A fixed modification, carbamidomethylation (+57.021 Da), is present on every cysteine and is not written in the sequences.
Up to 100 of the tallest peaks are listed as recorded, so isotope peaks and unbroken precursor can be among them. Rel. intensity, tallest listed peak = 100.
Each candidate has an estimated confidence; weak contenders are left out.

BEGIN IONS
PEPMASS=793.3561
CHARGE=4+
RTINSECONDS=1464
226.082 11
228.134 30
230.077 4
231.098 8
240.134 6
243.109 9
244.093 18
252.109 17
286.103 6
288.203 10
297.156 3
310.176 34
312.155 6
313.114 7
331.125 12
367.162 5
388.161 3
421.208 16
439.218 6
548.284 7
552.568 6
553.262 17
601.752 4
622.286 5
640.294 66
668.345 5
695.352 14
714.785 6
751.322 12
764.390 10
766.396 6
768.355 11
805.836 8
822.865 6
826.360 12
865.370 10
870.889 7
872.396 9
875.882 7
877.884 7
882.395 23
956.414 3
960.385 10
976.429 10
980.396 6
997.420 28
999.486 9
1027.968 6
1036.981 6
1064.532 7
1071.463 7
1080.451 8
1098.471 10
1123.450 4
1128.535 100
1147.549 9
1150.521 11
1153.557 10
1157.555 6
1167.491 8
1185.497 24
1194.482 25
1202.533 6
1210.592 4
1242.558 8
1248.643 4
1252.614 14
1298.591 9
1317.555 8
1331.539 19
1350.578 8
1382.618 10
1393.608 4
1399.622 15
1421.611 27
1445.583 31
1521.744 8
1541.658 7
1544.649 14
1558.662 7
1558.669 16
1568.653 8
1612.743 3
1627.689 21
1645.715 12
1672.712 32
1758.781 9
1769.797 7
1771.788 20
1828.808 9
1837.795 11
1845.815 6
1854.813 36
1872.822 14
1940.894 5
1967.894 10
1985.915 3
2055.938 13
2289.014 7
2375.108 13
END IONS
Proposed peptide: NLNEMNRGEEYAHNVTLSTDNQSNEYK
Probability: 0.98
Mods: none
Chemical formula: C130H200N40O51S
Calculated monoisotopic mass: 3169.4007 Da
Error: -1.7 ppm
Matched intensity: 53%
Backbone bonds with an ion: 17 of 26
From protein: Uncharacterized protein (PF3D7_0611800, C6KSW2)
Location: 2748-2774
Species: Plasmodium falciparum
Neutral mass: 3169.395 Da
Interpreted peaks: {"640.294": "y5", "1854.813": "b16-H2O", "310.176": "y2", "1672.712": "b14", "228.134": "b2", "997.420": "y8", "1421.611": "b12", "1185.497": "y10", "882.395": "y7", "1771.788": "b15", "244.093": "internal-NE", "553.262": "y4", "252.109": "internal-HN", "421.208": "y3-H2O", "1558.669": "b13", "1399.622": "y12", "1872.822": "b16", "2055.938": "b18-NH3", "751.322": "y6-NH3", "331.125": "internal-TDN", "768.355": "y6", "226.082": "internal-NE-H2O", "1382.618": "y12-NH3", "865.370": "y7-NH3", "1098.471": "y9", "1967.894": "b17-H2O", "1298.591": "y11", "872.396": "b7", "243.109": "internal-NQ", "1167.491": "y10-H2O", "1350.578": "b11", "1080.451": "y9-H2O", "1541.658": "b13-NH3", "313.114": "internal-TDN-H2O", "2289.014": "b20", "877.884": "b15-NH3++", "980.396": "y8-NH3", "1027.968": "b18-H2O++", "439.218": "y3", "1036.981": "b18++", "622.286": "y5-H2O", "230.077": "internal-DN", "1393.608": "a12", "1985.915": "b17", "1612.743": "y14"}

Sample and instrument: Origin (species): Plasmodium falciparum 3D7. The digest was prepared with trypsin. These spectra were measured on Q Exactive.